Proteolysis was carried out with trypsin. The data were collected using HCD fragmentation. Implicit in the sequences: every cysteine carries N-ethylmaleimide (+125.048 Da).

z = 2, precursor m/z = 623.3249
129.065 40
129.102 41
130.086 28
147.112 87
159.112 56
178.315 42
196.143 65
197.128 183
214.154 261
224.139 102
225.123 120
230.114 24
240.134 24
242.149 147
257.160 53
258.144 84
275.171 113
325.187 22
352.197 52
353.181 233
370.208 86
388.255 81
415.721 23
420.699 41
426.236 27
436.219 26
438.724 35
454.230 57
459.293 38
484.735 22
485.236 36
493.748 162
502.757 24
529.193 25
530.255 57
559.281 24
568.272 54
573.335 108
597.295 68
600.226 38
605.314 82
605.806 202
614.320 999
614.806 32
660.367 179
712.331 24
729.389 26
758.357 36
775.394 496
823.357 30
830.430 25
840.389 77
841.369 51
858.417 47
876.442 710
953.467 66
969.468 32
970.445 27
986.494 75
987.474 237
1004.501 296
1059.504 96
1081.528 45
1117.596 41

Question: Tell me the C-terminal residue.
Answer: Lysine (K).

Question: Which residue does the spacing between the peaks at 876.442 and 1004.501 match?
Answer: The distance between the peaks is 128.059, which fits the residue mass of glutamine (Q), 128.059.

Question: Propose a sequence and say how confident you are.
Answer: QLQTN[Deamidated]SNALQK
Confidence in the match: 99%
Also possible: none in contention

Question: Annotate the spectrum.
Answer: 129.102 (y1-18), 130.086 (y1-17), 147.112 (y1), 214.154 (a2), 224.139 (b2-18), 225.123 (b2-17), 230.114 (internal-QT), 242.149 (b2), 257.160 (y2-18), 258.144 (y2-17), 275.171 (y2), 352.197 (b3-18), 353.181 (b3-17), 370.208 (b3), 388.255 (y3), 438.724 (y8^2+), 454.230 (b4-17), 459.293 (y4), 493.748 (y9-18^2+), 502.757 (y9^2+), 568.272 (b5-18), 573.335 (y5), 614.320 (parent-18^2+), 614.806 (parent-17^2+), 660.367 (y6), 775.394 (y7), 840.389 (b8-18), 841.369 (b8-17), 876.442 (y8), 953.467 (b9-18), 986.494 (y9-18), 987.474 (y9-17), 1004.501 (y9), 1081.528 (b10-18)